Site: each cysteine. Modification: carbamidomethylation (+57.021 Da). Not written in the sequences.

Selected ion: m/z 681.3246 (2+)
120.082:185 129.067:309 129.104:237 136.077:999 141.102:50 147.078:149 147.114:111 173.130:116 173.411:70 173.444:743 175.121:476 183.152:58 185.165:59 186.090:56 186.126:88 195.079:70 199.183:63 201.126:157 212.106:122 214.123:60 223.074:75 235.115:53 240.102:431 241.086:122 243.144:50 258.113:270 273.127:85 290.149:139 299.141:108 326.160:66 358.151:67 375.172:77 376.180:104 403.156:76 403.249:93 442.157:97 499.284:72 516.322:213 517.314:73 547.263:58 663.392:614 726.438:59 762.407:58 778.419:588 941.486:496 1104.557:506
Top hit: EQYYDFLLDR (0.99)
Modified residues: none
Chemical formula: C63H88N14O20
Protein: Methyltransferase domain protein (HMPREF0397_0624, D5RBN9)
Residues: 289-298
Order taken from the database: E1-Q2
Peak annotations: {"imm(F)": 120.082, "imm(Y)": 136.077, "y1": 175.121, "b2-H2O": 240.102, "b2-NH3": 241.086, "b2": 258.113, "y2-NH3": 273.127, "y2": 290.149, "y4": 516.322, "y5": 663.392, "y6": 778.419, "y7": 941.486, "y8": 1104.557}

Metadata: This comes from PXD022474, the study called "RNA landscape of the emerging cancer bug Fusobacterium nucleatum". The biological material was derived from Fusobacterium nucleatum subsp. nucleatum ATCC 23726. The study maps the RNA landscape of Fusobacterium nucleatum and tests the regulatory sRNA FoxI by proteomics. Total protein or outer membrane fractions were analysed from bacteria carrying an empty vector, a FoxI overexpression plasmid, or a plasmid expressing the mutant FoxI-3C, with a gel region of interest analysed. Sample details: strain: ATCC 23726. The digest was prepared with trypsin. Recorded with HCD fragmentation (instrument: Orbitrap Fusion).